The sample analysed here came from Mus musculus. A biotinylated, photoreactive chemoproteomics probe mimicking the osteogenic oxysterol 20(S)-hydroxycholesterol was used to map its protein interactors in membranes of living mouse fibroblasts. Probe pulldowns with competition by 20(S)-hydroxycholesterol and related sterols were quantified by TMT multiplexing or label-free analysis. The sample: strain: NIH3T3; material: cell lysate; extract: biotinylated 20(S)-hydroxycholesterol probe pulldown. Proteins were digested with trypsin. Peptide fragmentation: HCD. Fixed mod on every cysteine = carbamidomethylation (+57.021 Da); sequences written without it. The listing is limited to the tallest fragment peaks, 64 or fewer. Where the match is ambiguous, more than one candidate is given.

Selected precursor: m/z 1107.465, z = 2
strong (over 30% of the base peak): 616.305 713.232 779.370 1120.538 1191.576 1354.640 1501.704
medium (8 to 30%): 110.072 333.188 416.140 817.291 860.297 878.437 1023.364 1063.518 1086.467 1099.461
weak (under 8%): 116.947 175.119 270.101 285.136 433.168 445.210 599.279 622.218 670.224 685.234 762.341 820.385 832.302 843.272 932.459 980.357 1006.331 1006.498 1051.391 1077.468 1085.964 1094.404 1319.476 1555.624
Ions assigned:
mz,ion
616.305,y6
1354.640,y13
1191.576,y12
1120.538,y11
1501.704,y14
779.370,y7
713.232,b5
860.297,b6
333.188,y3
110.072,immonium H
1023.364,b7
878.437,y8
1063.518,y10
416.140,b3
843.272,b6-NH3
175.119,y1
762.341,y7-NH3
832.302,a6
685.234,a5
1006.498,y9
1006.331,b7-NH3
1094.404,b8
599.279,y6-NH3
1319.476,b11-NH3
285.136,internal-HF
Plausible peptides:
* [+43.0058]-ENECHFYAGGQVYPGEASR (fairly high, 85%)
Elemental formula: C94H132N28O33S
Intensity explained: 84%
Cleavages seen: 12 of 18
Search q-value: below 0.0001
Protein match: Peroxiredoxin-4 (Prdx4, O08807)
Position in protein: 51-69
Taxon: Mus musculus
Stretches of unproven order: E1-E3, C4-H5, P14-E16, A17-S18